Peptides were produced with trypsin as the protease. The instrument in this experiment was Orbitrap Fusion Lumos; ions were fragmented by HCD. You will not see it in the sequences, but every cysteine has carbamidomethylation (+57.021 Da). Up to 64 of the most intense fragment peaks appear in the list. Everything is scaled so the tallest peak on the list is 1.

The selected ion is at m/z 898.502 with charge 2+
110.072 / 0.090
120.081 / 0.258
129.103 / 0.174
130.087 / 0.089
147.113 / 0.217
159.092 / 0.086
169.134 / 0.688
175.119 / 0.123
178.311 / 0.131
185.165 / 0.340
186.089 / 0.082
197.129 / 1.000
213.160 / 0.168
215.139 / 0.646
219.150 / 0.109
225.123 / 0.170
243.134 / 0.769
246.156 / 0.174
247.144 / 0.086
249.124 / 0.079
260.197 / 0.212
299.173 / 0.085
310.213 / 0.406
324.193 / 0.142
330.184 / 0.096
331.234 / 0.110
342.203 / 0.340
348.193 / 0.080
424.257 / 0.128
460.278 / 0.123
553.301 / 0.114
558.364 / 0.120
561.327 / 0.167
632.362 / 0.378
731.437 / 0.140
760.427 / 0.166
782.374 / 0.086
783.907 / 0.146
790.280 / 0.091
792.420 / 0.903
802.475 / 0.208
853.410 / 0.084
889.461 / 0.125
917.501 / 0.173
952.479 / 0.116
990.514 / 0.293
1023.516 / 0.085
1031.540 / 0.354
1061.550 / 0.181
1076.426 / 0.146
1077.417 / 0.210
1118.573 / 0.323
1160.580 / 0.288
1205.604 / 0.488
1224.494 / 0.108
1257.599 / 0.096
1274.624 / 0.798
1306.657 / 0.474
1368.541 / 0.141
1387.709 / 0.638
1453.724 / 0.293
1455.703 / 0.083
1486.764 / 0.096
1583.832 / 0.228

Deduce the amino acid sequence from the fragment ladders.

Precursor at m/z 898.502 and 2+, hence neutral mass 1794.989 Da.

y-ion series, C-terminus onward, starting at 19.018 (water plus a proton):
y1 147.113: +128.095 = K
y2 260.197: +113.084 = L/I
y4 460.278: +200.081 = a gap that may be A + E (this step gives no order)
y5 561.327: +101.049 = T
y6 632.362: +71.035 = A
y7 731.437: +99.075 = V
y8 802.475: +71.038 = A
y9 917.501: +115.026 = D
y10 1031.540: +114.039 = N
y11 1160.580: +129.040 = E
y12 1274.624: +114.044 = N
y13 1387.709: +113.085 = L/I
y15 1583.832: +196.123 = a gap that may be P + V (this step gives no order)
The last y ion falls 212.16 short of MH+, which corresponds to a gap that may be L/I + V (this step gives no order)

Starting from a proton (1.007), the b series reads from the N-terminus:
b2 213.160: +212.153 = a gap that may be L/I + V (this step gives no order)
b3 310.213: +97.053 = P

Across the two ladders, b 310.213 to the complement of y 1387.709: 99.08 = V

Partial sequence: [gap 212.153]PVLNENDAVAT[gap 200.081]LK. Any L could be I.

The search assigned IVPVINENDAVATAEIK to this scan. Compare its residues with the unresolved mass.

212.153 = IV (calculated 212.152)
200.081 = AE (calculated 200.080)
Whole peptide: calculated 1794.973 Da, measured 1794.989.

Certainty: 90%
Peak assignments: 792.420 [y15++], 1274.624 [y12], 1387.709 [y13], 310.213 [b3], 632.362 [y6], 1031.540 [y10], 185.165 [a2], 1160.580 [y11], 1583.832 [y15], 147.113 [y1], 260.197 [y2], 802.475 [y8], 129.103 [y1-H2O], 917.501 [y9], 213.160 [b2], 561.327 [y5], 783.907 [y15-NH3++], 731.437 [y7], 424.257 [int. PVIN], 460.278 [y4], 553.301 [int. PVINE], 1257.599 [y12-NH3], 130.087 [y1-NH3]